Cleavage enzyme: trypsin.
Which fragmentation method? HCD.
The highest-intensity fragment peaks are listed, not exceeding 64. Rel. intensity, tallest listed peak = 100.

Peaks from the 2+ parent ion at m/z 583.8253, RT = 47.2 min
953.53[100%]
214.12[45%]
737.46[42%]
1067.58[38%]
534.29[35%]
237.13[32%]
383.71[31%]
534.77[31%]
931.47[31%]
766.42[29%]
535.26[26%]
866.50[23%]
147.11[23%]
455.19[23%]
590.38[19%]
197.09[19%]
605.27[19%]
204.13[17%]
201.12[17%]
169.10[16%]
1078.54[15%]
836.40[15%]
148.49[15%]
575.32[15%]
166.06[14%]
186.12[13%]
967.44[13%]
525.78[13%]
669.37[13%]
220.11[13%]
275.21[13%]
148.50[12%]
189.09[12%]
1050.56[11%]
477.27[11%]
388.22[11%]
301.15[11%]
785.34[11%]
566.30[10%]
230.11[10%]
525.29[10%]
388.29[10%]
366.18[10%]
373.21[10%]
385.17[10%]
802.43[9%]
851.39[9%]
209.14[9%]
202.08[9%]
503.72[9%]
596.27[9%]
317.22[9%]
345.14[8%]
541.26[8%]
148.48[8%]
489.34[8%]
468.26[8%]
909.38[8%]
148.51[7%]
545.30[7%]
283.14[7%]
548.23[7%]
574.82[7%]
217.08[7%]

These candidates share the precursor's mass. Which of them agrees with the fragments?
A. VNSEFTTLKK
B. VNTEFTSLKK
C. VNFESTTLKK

Choice A (VNSEFTTLKK). Matches (b and y ions) = 13 for A, 8 for B and 10 for C.

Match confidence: very high
Ion assignments: {"y1": 147.11, "y2": 275.21, "y3": 388.29, "y4": 489.34, "y5": 590.38, "y6": 737.46, "y7": 866.50, "y8": 953.53, "y8^2": 477.27, "y9": 1067.58, "y9^2": 534.29, "b2": 214.12, "b3": 301.15, "y8-H2O^2": 468.26, "y9-H2O^2": 525.29, "y9-NH3^2": 525.78, "b2-NH3": 197.09, "b3-H2O": 283.14, "a2": 186.12, "p-H2O^2": 574.82, "p-NH3^2": 575.32, "int(SE-CO)": 189.09, "int(NS)": 202.08, "int(SE)": 217.08}